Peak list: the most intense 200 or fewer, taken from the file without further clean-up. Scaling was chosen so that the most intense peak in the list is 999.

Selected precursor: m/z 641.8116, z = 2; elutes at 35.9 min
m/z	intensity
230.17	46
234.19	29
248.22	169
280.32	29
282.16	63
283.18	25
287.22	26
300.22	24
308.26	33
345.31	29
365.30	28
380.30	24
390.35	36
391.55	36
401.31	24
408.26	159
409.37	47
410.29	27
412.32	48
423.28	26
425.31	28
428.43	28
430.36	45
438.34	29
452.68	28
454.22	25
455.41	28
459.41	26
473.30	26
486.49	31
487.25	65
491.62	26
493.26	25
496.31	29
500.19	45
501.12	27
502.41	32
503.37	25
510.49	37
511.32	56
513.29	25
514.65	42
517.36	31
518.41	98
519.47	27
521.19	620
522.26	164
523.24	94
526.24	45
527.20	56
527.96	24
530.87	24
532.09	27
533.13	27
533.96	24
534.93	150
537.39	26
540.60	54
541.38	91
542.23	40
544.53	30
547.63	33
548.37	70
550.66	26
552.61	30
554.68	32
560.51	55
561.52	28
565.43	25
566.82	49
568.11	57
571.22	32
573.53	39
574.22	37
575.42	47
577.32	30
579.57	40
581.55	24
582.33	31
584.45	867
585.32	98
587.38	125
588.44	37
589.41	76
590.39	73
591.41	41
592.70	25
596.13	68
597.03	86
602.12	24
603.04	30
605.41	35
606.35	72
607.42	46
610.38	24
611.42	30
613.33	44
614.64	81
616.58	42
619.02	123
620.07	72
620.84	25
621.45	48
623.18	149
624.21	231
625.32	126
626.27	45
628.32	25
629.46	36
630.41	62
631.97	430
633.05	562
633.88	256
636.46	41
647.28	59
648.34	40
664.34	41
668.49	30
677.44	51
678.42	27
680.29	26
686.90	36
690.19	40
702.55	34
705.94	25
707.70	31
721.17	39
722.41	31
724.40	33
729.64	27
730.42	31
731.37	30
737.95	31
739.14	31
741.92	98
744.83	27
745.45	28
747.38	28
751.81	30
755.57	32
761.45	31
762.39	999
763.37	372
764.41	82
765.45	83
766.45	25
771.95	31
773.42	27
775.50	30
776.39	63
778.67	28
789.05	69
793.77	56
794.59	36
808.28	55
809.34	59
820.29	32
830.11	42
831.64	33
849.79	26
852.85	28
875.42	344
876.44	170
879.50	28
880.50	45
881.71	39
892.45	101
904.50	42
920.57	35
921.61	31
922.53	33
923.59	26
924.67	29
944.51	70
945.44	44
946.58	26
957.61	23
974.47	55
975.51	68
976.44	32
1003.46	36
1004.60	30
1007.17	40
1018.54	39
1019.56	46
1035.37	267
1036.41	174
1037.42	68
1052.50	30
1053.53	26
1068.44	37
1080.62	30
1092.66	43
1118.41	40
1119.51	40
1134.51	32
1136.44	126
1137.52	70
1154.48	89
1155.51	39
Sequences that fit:
1) DVFREDLC(cam)TK - 99%
Modifications: carbamidomethylation on C8; Elemental formula: C54H87N15O19S; Precursor mass error: +4.9 ppm; Explained intensity: 40%; Cleavages seen: 7 of 9; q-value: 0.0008; Source protein: Proteasome activator complex subunit 1 (PSME1, Q06323); Protein's organism: Homo sapiens; Termini: one end was not made by the enzyme; Stretches of unproven order: F3-R4, E5-D6
Annotation: y2 at 248.22 | y3 at 408.26 | y3+i at 409.37 | b4 at 518.41 | b4+i at 519.47 | y4 at 521.19 | y4+i at 522.26 | y8(2+) at 534.93 | y9(2+) at 584.45 | p-18(2+) at 633.05 | b6 at 762.39 | b6+i at 763.37 | y6 at 765.45 | y6+i at 766.45 | b7 at 875.42 | b7+i at 876.44 | b8 at 1035.37 | b8+i at 1036.41 | b9 at 1136.44 | b9+i at 1137.52

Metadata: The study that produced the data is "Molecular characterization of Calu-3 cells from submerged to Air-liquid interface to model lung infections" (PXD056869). The sample is from Homo sapiens. Experimental condition: strain: Calu-3; material: lung epithelial cells. Digestion enzyme: trypsin. Mass spectrometer: LTQ Orbitrap Velos. Fragmentation method: CID. Fragments were measured at unit resolution, so match them within 0.5 m/z.